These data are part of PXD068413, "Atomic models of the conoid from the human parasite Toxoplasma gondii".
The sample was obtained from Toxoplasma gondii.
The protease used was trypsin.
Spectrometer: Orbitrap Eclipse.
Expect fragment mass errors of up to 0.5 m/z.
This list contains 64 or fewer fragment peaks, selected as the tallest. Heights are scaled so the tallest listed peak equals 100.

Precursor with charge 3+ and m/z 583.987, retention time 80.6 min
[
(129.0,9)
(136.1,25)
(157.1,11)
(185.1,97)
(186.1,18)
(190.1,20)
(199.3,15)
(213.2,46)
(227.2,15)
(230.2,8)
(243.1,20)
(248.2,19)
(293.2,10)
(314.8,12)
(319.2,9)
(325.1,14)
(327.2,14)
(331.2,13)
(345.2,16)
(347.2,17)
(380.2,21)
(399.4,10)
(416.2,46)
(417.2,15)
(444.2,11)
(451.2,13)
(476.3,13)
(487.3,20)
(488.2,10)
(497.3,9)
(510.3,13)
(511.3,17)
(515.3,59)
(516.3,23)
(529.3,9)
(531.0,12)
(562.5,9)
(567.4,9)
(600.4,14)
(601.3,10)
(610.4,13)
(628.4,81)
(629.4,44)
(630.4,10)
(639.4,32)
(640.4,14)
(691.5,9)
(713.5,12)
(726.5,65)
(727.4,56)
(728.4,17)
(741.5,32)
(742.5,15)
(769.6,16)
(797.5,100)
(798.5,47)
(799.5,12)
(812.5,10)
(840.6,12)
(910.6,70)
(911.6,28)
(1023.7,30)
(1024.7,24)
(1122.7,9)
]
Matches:
1. IVPSC(+57.02)AVLLASYEVTK (confidence 99%)
Chemical formula: C79H132N18O24S
Calculated mass: 1748.9383 Da
Bond coverage: 10 of 15
Species: Toxoplasma gondii
Neutral mass: 1748.939 Da
Order taken from the database: I1-V2, P3-A6, T15-K16
Fragment assignments: y7 at 797.5, a2 at 185.1, b6 at 628.4, y8 at 910.6, y6 at 726.5, y7 M+1 at 798.5, b2 at 213.2, b6 M+1 at 629.4, y5 at 639.4, y9 at 1023.7, y8 M+1 at 911.6, imm(Y) at 136.1, y2 at 248.2, y3 at 347.2, y14^2+ at 769.6, a6 at 600.4, y5 M+1 at 640.4, y4 at 476.3, b6-H2O at 610.4, b8 at 840.6, y7^2+ at 399.4, y10 at 1122.7, a5 at 529.3